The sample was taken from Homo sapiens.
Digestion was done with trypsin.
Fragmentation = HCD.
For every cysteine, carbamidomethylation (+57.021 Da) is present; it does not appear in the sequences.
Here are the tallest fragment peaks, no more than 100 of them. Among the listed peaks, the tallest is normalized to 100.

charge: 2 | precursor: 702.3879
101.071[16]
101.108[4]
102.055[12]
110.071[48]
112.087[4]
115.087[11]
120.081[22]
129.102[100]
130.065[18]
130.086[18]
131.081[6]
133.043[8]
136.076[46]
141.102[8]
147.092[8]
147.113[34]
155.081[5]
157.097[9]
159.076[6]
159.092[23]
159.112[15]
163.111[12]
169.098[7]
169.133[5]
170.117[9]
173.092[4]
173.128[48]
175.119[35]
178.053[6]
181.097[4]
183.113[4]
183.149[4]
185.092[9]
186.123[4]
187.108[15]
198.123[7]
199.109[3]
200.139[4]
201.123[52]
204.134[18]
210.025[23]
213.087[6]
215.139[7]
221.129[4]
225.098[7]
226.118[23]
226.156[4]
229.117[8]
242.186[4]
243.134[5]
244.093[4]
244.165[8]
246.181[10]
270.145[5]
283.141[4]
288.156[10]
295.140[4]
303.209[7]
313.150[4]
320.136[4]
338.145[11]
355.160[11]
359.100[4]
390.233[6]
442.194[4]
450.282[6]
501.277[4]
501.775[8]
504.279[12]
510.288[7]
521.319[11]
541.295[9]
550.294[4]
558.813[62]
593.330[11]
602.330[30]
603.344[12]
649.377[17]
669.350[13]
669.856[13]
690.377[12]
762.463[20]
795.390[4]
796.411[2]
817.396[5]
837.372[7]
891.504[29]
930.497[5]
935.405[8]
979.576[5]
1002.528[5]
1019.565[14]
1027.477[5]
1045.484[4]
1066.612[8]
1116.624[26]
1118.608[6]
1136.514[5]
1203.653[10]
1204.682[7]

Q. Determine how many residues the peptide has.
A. Its length is 12 residues.

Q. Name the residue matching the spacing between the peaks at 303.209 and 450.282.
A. Gap: 147.073 | Match: phenylalanine (F) | Residue mass: 147.068

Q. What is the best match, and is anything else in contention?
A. SLSPQELQAFKR
How sure: 99%
Also possible: none

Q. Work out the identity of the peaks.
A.
* 175.119 = y1
* 303.209 = y2
* 450.282 = y3
* 521.319 = y4
* 649.377 = y5
* 762.463 = y6
* 891.504 = y7
* 1019.565 = y8
* 510.288 = y8^2+
* 1116.624 = y9
* 558.813 = y9^2+
* 1203.653 = y10
* 602.330 = y10^2+
* 201.123 = b2
* 288.156 = b3
* 1002.528 = y8-NH3
* 501.277 = y8-H2O^2+
* 501.775 = y8-NH3^2+
* 550.294 = y9-NH3^2+
* 593.330 = y10-H2O^2+
* 183.113 = b2-H2O
* 270.145 = b3-H2O
* 173.128 = a2
* 295.140 = internal-SPQ-H2O
* 313.150 = internal-SPQ
* 355.160 = internal-PQE
* 442.194 = internal-SPQE
* 101.071 = imm. Q
* 101.108 = imm. K
* 102.055 = imm. E
* 112.087 = imm. R-NH3
* 120.081 = imm. F

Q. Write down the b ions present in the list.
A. b2 and b3.

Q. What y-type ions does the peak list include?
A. y1, y2, y3, y4, y5, y6, y7, y8, y9 and y10.

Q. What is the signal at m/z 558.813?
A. What appears at m/z 558.813 is y9^2+, namely the last 9 residues (PQELQAFKR), charge 2+.

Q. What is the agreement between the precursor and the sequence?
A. Theoretical m/z = 702.3857, thus error = +3.1 ppm.